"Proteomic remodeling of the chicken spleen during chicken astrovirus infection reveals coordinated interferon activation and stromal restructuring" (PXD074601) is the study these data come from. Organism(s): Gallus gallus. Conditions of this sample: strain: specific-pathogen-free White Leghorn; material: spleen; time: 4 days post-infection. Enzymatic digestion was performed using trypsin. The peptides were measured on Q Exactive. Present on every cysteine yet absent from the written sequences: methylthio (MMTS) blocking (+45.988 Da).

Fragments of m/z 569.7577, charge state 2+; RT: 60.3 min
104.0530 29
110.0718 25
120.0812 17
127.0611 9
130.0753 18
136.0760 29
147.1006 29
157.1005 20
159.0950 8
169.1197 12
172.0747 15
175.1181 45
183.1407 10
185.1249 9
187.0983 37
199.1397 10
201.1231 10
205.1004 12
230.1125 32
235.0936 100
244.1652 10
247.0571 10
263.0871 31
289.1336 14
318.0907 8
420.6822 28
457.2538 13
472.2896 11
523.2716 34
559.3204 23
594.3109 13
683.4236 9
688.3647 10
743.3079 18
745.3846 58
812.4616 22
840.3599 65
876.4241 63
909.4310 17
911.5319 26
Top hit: CIMGESPTVR (99%)
Modified residues: only the fixed ones; Calculated mass: 1137.4981 Da; Precursor error: +2.4 ppm; Explained intensity: 39%; Precursor neutral mass: 1137.501 Da
Interpreted peaks: 175.12: y1, 472.29: y4, 559.32: y5, 688.36: y6, 745.38: y7, 876.42: y8, 263.09: b2, 235.09: a2, 104.05: immonium M